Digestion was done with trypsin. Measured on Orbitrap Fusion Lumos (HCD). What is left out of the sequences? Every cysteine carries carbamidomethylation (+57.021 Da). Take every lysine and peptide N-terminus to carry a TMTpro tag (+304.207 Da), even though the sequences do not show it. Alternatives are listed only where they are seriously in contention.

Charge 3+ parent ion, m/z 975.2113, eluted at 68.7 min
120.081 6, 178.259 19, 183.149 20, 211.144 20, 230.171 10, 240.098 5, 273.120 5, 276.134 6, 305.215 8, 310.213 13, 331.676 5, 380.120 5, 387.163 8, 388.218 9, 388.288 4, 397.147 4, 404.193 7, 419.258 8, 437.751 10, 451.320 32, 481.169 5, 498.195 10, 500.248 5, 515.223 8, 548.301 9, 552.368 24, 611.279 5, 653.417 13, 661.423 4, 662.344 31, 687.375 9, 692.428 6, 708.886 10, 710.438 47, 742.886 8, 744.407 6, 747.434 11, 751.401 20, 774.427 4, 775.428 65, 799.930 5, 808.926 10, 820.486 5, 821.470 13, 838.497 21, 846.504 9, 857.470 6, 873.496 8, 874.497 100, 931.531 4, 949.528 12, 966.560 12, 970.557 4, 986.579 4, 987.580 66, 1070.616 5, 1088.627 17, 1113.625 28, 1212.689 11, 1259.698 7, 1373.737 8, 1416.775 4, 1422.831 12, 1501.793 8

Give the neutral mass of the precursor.
Using (m/z − 1.00728) × 3, the mass is 2922.612 Da.

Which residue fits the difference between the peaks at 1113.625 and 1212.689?
The residue matching the gap of 99.064 is valine (V), residue mass 99.068.

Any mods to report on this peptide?
Nope.

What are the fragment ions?
451.320 is y1 +K, 552.368 is y2 +T, 653.417 is y3 +T, 710.438 is y4 +G, 838.497 is y5 +Q, 966.560 is y6 +Q, 1113.625 is y7 +F, 1212.689 is y8 +V, 1422.831 is y10 +PI, 419.258 is b1 +N, 548.301 is b2 +E, 662.344 is b3 +N, 775.428 is b4 +L, 874.497 is b5 +V, 987.580 is b6 +I, 1088.627 is b7 +T, 1259.698 is b9 +GN, 1373.737 is b10 +N, 1501.793 is b11 +Q, 692.428 is y4-18, 820.486 is y5-18, 821.470 is y5-17, 949.528 is y6-17, 857.470 is b5-17, 970.557 is b6-17, 1070.616 is b7-18, 747.434 is a4, 846.504 is a5, 183.149 is PI-28 internal, 211.144 is PI internal, 273.120 is TGN internal, 276.134 is FQ internal, 310.213 is PIV internal, 387.163 is TGNN internal, 404.193 is FQQ internal, 120.081 is imm. F, 305.215 is tag ion

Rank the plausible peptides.
NENLVITGNNQPIVFQQGTTK [99%]